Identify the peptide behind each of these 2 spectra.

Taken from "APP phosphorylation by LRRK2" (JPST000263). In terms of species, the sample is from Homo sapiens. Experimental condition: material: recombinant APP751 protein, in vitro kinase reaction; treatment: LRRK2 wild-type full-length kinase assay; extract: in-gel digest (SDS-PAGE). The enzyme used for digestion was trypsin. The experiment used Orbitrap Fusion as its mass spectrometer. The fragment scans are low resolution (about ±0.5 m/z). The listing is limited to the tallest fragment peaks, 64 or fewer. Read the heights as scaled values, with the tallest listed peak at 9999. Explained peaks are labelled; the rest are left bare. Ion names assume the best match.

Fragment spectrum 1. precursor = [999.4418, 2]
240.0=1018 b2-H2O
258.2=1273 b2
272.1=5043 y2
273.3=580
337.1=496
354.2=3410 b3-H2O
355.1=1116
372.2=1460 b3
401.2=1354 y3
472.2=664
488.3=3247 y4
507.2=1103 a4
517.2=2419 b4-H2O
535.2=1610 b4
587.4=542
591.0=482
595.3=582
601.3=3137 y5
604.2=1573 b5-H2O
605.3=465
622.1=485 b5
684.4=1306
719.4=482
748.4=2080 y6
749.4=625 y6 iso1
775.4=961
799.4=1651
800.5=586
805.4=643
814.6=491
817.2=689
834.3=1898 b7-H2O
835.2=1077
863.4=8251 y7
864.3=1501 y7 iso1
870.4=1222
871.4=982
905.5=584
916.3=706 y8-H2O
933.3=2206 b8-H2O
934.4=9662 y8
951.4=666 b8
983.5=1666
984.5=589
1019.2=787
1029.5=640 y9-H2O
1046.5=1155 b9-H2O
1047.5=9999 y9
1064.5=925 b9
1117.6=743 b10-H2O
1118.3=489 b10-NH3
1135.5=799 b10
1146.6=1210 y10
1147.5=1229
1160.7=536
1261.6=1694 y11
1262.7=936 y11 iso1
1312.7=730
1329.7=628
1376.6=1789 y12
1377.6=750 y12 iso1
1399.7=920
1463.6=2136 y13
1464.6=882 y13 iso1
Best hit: EQNYSDDVLAN(deam)M(ox)ISEPR
P(correct): 99%
Mods: deamidation on N11 and oxidation on M12 | Formula: C82H128N22O34S

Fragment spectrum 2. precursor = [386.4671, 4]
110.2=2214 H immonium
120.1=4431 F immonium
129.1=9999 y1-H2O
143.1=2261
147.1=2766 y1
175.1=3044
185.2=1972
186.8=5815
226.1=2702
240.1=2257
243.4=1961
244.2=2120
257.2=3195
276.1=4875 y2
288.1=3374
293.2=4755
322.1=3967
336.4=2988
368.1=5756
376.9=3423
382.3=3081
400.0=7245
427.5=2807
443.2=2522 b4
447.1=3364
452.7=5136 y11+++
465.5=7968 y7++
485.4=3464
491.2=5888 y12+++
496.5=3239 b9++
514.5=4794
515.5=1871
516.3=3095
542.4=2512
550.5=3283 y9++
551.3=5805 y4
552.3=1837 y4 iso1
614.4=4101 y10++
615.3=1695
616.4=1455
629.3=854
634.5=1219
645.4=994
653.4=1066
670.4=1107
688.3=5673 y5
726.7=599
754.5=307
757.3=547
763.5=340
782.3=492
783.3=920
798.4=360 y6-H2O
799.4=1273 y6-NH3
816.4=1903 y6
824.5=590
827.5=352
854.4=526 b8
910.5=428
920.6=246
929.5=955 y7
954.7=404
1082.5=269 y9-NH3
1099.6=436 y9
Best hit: ADKKAVIQHFQEK selected as M+1
P(correct): 99%
Mods: none | Formula: C69H112N20O20